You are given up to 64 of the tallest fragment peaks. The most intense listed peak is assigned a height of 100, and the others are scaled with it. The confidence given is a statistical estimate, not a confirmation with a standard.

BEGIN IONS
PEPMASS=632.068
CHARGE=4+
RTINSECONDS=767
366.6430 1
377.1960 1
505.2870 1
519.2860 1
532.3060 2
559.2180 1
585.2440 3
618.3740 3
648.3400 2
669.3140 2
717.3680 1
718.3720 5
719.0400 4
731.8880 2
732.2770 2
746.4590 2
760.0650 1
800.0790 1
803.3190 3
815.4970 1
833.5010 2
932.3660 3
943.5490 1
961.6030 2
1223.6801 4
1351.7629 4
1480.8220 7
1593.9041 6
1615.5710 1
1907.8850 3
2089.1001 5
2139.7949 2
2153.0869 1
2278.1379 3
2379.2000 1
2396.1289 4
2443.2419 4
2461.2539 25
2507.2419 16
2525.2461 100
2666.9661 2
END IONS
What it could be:
1. (ac)-SDKPDM(ox)AEIEKFDKSKLKKTE (prob. 0.99)
Modifications: acetylation on the N-terminus and oxidation on M6 | Theoretical neutral mass: 2524.2731 Da | Share of listed intensity explained: 69% | Bond coverage: 14 of 20 | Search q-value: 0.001 | Protein's organism: Rattus norvegicus | Neutral mass: 2524.243 Da
Annotation: 366.6430 -> b6++ | 377.1960 -> y3+ | 505.2870 -> y4+ | 519.2860 -> internal KFDK | 585.2440 -> b5+ | 618.3740 -> y5+ | 718.3720 -> y18+++ | 732.2770 -> b6+ | 746.4590 -> y6+ | 803.3190 -> b7+ | 815.4970 -> y7-H2O+ | 833.5010 -> y7+ | 932.3660 -> b8+ | 961.6030 -> y8+ | 1223.6801 -> y10+ | 1351.7629 -> y11+ | 1480.8220 -> y12+ | 1593.9041 -> y13+ | 1907.8850 -> b16+ | 2089.1001 -> y18-CH4SO+ | 2153.0869 -> y18+ | 2379.2000 -> y20-NH3+ | 2525.2461 -> parent+

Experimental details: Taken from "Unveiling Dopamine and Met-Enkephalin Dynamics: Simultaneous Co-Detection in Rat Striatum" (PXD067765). The biological source of the sample is Rattus norvegicus. Fast-scan cyclic voltammetry at carbon microelectrodes was used to co-detect dopamine and met-enkephalin release in rat striatal slices under electrical stimulation of varying parameters. Peptides released from slices were captured on C18 microbeads and analysed by mass spectrometry to validate the enkephalin signals. The sample: material: striatal slice releasate; extract: C18 microbead capture. Protease: none. Which instrument? timsTOF Pro 2.